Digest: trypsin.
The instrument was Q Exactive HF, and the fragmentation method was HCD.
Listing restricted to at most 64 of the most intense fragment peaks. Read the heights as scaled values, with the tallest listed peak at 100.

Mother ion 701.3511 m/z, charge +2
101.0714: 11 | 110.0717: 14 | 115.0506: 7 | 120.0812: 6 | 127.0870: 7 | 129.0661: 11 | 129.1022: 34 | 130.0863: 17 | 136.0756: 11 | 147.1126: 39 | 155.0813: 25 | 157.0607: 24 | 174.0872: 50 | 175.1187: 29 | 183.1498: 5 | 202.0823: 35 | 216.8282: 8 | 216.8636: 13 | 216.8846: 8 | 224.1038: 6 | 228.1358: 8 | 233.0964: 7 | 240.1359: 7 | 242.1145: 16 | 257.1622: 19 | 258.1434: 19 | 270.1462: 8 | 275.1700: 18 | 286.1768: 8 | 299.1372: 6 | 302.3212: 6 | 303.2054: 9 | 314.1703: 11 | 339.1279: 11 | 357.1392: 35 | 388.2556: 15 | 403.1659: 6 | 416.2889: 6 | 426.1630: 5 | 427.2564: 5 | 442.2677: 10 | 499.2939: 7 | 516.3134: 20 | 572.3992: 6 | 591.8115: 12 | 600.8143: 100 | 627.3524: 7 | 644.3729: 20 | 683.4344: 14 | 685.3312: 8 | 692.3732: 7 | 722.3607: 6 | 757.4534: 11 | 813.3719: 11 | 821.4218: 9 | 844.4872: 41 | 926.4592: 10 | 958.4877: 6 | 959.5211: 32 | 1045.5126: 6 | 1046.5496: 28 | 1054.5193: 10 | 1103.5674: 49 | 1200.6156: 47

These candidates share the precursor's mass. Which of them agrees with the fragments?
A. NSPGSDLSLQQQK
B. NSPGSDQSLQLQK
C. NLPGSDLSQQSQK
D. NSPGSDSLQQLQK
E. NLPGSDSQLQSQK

D fits best.

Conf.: confident, 99%
Interpreted peaks: 101.0714 is imm Q, 127.0870 is int. PG-CO, 129.1022 is y1-H2O, 130.0863 is y1-NH3, 147.1126 is y1, 155.0813 is int. PG, 174.0872 is a2, 202.0823 is b2, 224.1038 is int. SPG-H2O, 242.1145 is int. SPG, 257.1622 is y2-H2O, 258.1434 is y2-NH3, 275.1700 is y2, 299.1372 is b3, 339.1279 is b4-NH3, 357.1392 is int. PGSD, 388.2556 is y3, 426.1630 is b5-NH3, 516.3134 is y4, 591.8115 is y11-H2O 2+, 600.8143 is y11 2+, 644.3729 is y5, 757.4534 is y6, 844.4872 is y7, 959.5211 is y8, 1046.5496 is y9, 1103.5674 is y10, 1200.6156 is y11